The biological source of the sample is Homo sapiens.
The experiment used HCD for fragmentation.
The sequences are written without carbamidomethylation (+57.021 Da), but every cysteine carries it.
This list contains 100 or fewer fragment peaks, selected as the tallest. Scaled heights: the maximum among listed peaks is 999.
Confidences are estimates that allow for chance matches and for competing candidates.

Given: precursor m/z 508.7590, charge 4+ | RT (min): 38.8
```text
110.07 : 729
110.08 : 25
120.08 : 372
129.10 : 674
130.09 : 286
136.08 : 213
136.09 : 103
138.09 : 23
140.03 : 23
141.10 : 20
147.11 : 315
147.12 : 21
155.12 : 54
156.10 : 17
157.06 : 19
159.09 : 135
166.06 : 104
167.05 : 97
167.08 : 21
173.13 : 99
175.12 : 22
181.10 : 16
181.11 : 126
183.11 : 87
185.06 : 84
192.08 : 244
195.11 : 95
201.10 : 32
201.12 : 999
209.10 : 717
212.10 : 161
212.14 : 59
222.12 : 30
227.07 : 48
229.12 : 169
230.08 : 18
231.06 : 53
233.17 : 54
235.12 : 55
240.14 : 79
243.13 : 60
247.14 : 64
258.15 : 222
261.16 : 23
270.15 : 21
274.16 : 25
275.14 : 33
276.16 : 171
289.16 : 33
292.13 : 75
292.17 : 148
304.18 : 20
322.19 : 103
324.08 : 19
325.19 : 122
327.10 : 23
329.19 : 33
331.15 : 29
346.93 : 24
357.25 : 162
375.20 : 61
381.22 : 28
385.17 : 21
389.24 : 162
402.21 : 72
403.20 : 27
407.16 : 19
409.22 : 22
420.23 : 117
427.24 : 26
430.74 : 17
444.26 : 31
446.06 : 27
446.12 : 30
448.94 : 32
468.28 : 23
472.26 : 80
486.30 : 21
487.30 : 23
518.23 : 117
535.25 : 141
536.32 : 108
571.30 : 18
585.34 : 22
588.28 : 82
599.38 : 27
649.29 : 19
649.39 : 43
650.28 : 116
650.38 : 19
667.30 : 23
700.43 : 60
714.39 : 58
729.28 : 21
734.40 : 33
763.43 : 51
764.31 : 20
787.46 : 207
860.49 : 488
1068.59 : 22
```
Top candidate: KYQDDNSLAHPNLFIEK
Estimated confidence: 0.99
Could also be: none
Mods: none | Theoretical neutral mass: 2031.0062 Da | Mass error: +0.4 ppm | Species: Homo sapiens | Measured neutral mass: 2031.007 Da
Peak annotations: 110.07 -> imm(H), 120.08 -> imm(F), 129.10 -> y1-H2O, 130.09 -> y1-NH3, 136.08 -> imm(Y), 147.11 -> y1, 258.15 -> y2-H2O, 274.16 -> b2-H2O, 275.14 -> b2-NH3, 276.16 -> y2, 292.17 -> b2, 322.19 -> internal-LAH, 325.19 -> internal-PNL, 375.20 -> internal-NLF, 389.24 -> y3, 402.21 -> b3-H2O, 403.20 -> b3-NH3, 407.16 -> internal-YQD, 409.22 -> internal-SLAH, 420.23 -> b3, 430.74 -> y7^2, 472.26 -> internal-PNLF, 518.23 -> b4-NH3, 535.25 -> b4, 536.32 -> y4, 585.34 -> internal-PNLFI, 649.39 -> y5, 650.28 -> b5, 714.39 -> internal-PNLFIE, 763.43 -> y6, 764.31 -> b6, 860.49 -> y7, 1068.59 -> y9